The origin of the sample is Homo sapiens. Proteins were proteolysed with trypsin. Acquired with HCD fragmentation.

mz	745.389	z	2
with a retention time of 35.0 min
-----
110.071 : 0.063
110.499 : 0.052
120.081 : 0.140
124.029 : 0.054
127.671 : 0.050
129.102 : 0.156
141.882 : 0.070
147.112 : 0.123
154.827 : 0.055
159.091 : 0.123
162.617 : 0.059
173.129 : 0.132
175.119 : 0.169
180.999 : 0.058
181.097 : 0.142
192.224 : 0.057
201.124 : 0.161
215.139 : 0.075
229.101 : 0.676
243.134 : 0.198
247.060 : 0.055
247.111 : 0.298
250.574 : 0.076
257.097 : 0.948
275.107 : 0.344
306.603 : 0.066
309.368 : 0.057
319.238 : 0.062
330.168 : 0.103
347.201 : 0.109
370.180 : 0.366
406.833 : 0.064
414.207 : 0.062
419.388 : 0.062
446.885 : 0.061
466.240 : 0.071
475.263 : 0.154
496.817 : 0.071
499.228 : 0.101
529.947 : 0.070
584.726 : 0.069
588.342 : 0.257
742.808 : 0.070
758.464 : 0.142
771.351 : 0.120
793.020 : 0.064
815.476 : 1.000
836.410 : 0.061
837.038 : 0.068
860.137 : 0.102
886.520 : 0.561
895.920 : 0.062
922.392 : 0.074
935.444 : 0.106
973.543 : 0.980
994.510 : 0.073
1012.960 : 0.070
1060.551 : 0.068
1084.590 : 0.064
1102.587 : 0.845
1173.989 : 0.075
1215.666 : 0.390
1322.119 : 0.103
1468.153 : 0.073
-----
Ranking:
1) [+42.0106]-TMLESAGGLIQTAR [confident, 99%]
Modified residues: acetylation on the N-terminus
Formula: C62H108N18O22S
Theoretical neutral mass: 1488.7606 Da
Source protein: Talin-1 (TLN1, Q9Y490)
Measured neutral mass: 1488.763 Da
Order taken from the database: T1-M2, G8-L9, T12-A13
Labelled peaks: 175.119 is y1, 215.139 is internal-LE-CO, 243.134 is internal-LE, 247.111 is a2, 257.097 is b2-H2O, 275.107 is b2, 330.168 is internal-LES, 347.201 is y3, 370.180 is b3-H2O, 475.263 is y4, 499.228 is b4-H2O, 588.342 is y5, 758.464 is y7, 815.476 is y8, 886.520 is y9, 973.543 is y10, 1084.590 is y11-H2O, 1102.587 is y11, 1215.666 is y12